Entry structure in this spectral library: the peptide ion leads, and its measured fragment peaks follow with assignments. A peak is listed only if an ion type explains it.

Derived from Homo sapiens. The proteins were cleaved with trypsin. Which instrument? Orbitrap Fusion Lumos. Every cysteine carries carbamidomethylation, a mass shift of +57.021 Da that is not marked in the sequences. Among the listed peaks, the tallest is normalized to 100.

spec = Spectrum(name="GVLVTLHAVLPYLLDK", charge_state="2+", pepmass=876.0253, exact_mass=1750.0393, mz=[147.11, 262.14, 270.18, 296.20, 314.21, 374.20, 375.22, 488.31, 748.43, 791.47, 861.51, 890.55, 960.58, 1003.63, 1031.61, 1168.67, 1281.75, 1382.81], rel=[40.25, 67.98, 45.27, 27.19, 30.31, 36.28, 32.31, 31.77, 100.00, 52.88, 47.95, 56.58, 37.99, 53.02, 57.46, 92.45, 31.65, 31.31], annotation=["y1", "y2", "b3", "LVT-H2O internal", "LVT internal", "LPY internal", "y3", "y4", "y6", "b8", "y7", "b9", "y8", "b10", "y9", "y10", "y11", "y12"])
Assignment confidence: very strong

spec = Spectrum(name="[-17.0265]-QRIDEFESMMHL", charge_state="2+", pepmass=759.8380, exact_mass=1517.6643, mz=[240.14, 241.11, 245.08, 251.11, 251.15, 268.14, 269.11, 269.16, 277.12, 358.16, 364.20, 381.22, 400.20, 451.21, 479.22, 485.72, 494.72, 496.25, 531.24, 597.30, 608.27, 618.27, 625.29, 694.29, 744.37, 747.32, 750.83, 755.34, 772.36, 873.41, 894.39, 901.40, 960.44, 970.43, 988.44, 1023.43, 1091.48, 1101.47, 1119.48, 1138.45, 1222.52, 1250.51], rel=[1.90, 6.34, 2.49, 3.07, 14.84, 8.04, 12.10, 77.49, 1.70, 2.31, 1.44, 1.49, 9.27, 2.10, 3.29, 3.22, 3.56, 21.52, 2.53, 1.40, 4.14, 5.43, 11.91, 11.30, 1.36, 2.13, 5.58, 2.35, 6.82, 4.68, 3.56, 23.28, 5.46, 16.27, 32.18, 3.81, 33.42, 5.60, 65.09, 2.43, 77.25, 100.00], annotation=["a2", "MH-CO internal", "DE internal", "b2-NH3", "y2-H2O", "b2", "MH internal", "y2", "EF internal", "IDE internal", "b3-NH3", "b3", "y3", "b7++", "b4-NH3", "b8-H2O++", "b8++", "b4", "y4", "a5", "b5-NH3", "y5", "b5", "b11++", "a6", "y6", "p-H2O++", "b6-NH3", "b6", "a7", "y7", "b7", "a8", "b8-H2O", "b8", "y8", "a9", "b9-H2O", "b9", "y9", "a10", "b10"])
Assignment confidence: very strong

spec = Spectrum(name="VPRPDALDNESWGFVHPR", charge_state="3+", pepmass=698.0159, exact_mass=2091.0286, mz=[159.09, 175.12, 230.08, 272.17, 353.23, 356.70, 409.23, 441.22, 508.30, 565.31, 636.35, 655.36, 712.39, 749.43, 864.46, 898.47, 978.50, 985.50, 1079.55, 1107.54, 1176.57, 1194.57], rel=[46.69, 17.64, 6.74, 36.01, 9.19, 7.20, 20.98, 12.51, 21.89, 19.40, 16.81, 20.28, 100.00, 16.29, 43.83, 47.70, 17.42, 44.66, 13.33, 17.04, 10.00, 15.86], annotation=["imm W", "y1", "DN internal", "y2", "b3", "y6++", "y3", "y7-NH3++", "y4", "b5", "b6", "y5", "y6", "b7", "b8", "y7", "b9", "y8", "a10", "b10", "b11-H2O", "b11"])
Assignment confidence: very strong